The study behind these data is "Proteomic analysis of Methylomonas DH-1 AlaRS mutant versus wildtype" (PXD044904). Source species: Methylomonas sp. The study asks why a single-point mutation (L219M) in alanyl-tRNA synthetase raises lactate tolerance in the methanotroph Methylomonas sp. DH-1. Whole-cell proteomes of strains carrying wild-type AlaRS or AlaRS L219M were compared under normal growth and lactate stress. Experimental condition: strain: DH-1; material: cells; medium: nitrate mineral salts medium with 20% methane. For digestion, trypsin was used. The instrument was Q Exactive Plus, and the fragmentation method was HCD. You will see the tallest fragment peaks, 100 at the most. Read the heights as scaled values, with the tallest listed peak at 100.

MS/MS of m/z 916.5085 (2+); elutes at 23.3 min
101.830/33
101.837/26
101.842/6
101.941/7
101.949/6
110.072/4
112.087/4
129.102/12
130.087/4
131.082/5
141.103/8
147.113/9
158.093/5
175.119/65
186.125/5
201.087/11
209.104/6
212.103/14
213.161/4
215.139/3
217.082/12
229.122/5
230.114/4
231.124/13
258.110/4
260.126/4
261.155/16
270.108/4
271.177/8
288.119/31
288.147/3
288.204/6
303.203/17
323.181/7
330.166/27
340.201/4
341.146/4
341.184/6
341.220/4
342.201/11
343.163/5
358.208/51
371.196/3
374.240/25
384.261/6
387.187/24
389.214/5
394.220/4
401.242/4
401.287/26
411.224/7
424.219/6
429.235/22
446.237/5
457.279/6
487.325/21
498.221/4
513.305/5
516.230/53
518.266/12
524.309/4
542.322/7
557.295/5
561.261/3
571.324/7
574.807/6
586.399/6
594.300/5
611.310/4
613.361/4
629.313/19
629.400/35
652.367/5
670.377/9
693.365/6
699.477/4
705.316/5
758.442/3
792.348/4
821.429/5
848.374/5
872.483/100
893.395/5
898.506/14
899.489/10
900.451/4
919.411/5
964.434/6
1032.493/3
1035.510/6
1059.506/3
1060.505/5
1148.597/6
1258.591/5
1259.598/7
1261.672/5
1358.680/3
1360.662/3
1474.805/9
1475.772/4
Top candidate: KH[+57.0215]AAEVQVDLINVPNK (moderate); else K[+57.0215]HAAEVQVDLINVPNK (very weak); else [+57.0215]-KHAAEVQVDLINVPNK (very weak)
The peaks do not settle the modification site.
Annotated peaks under the best match:
immonium H: 110.072
y1-H2O: 129.102
y1-NH3: 130.087
y1: 147.113
y2: 261.155
b2: 323.181
y3-H2O: 340.201
y3-NH3: 341.184
y3: 358.208
b3: 394.220
y4: 457.279
b9^2: 518.266
y5: 571.324
b10^2: 574.807
b5: 594.300
b6: 693.365
b7: 821.429
b9: 1035.510
b10: 1148.597
b11: 1261.672
b13: 1474.805